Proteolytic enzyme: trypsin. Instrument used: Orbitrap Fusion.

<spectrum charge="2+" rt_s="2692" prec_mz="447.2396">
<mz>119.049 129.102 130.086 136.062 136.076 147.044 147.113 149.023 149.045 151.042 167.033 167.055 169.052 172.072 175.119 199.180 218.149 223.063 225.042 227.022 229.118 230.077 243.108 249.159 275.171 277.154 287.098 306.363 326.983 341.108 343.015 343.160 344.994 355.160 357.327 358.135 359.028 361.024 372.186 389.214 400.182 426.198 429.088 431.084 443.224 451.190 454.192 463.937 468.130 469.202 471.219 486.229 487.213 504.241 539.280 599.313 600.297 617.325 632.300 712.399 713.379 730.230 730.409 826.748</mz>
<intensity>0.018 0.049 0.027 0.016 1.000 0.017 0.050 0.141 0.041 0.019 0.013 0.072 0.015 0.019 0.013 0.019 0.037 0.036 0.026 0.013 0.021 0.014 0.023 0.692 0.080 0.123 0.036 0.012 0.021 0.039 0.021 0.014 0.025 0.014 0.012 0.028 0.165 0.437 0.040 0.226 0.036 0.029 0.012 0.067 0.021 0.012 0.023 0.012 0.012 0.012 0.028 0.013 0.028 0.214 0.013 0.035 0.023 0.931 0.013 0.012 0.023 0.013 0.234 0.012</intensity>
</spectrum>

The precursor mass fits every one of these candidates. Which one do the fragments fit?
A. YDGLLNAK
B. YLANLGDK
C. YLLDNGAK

The peptide is YLLDNGAK (C).

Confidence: 99%
Matched peaks: 129.102 [y(1)-18]; 130.086 [y(1)-17]; 136.076 [imm(Y)]; 147.113 [y(1)]; 172.072 [internal-NG]; 218.149 [y(2)]; 229.118 [internal-LD]; 230.077 [internal-DN]; 243.108 [internal-NGA]; 249.159 [a(2)]; 275.171 [y(3)]; 277.154 [b(2)]; 287.098 [internal-DNG]; 343.160 [internal-LDN]; 358.135 [internal-DNGA]; 372.186 [y(4)-17]; 389.214 [y(4)]; 400.182 [internal-LDNG]; 486.229 [y(5)-18]; 487.213 [y(5)-17]; 504.241 [y(5)]; 599.313 [y(6)-18]; 600.297 [y(6)-17]; 617.325 [y(6)]; 712.399 [y(7)-18]; 713.379 [y(7)-17]; 730.409 [y(7)]